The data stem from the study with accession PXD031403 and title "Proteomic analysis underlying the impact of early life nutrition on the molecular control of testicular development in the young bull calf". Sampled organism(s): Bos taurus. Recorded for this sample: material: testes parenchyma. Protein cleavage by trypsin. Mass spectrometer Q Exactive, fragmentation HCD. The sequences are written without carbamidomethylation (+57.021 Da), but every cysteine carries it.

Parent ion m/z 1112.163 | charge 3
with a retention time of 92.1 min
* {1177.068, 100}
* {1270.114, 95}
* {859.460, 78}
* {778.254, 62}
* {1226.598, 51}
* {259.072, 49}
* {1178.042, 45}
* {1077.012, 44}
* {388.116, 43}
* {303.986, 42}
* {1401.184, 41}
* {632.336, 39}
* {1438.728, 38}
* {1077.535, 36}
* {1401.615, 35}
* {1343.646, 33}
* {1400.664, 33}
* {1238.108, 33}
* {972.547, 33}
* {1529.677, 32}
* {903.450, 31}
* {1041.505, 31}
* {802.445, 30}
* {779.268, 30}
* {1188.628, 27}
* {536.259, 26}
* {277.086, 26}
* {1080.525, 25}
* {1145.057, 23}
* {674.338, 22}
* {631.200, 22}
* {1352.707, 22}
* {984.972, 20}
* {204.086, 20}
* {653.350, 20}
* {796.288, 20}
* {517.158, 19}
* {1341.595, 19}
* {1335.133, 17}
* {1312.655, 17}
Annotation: y4 at 536.259 | y11²⁺ at 674.338 | y17²⁺ at 1041.505 | y18²⁺ at 1077.012 | y20²⁺ at 1177.068 | y21²⁺ at 1226.598 | y22²⁺ at 1270.114 | y23²⁺ at 1343.646 | y24²⁺ at 1400.664 | b2 at 277.086 | b6 at 796.288 | y20-CH4SO²⁺ at 1145.057 | y22-CH4SO²⁺ at 1238.108 | y23-NH3²⁺ at 1335.133 | b2-H2O at 259.072 | b3-H2O at 388.116 | b4-H2O at 517.158 | b5-H2O at 631.200 | b6-NH3 at 779.268
Assignment: EM[Oxidation]EENFSVEAANYQDTIGRLQDEIQNM[Oxidation]K
P(correct): 0.90
Other contenders: none found
Modified residues: oxidation on M2 and oxidation on M27
Molecular formula: C138H216N38O54S2
Calculated monoisotopic mass: 3333.4766 Da
Matched intensity: 50%
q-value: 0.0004
Protein: Vimentin (VIM, P48616)
Protein's organism: Bos taurus
Observed mass: 3333.467 Da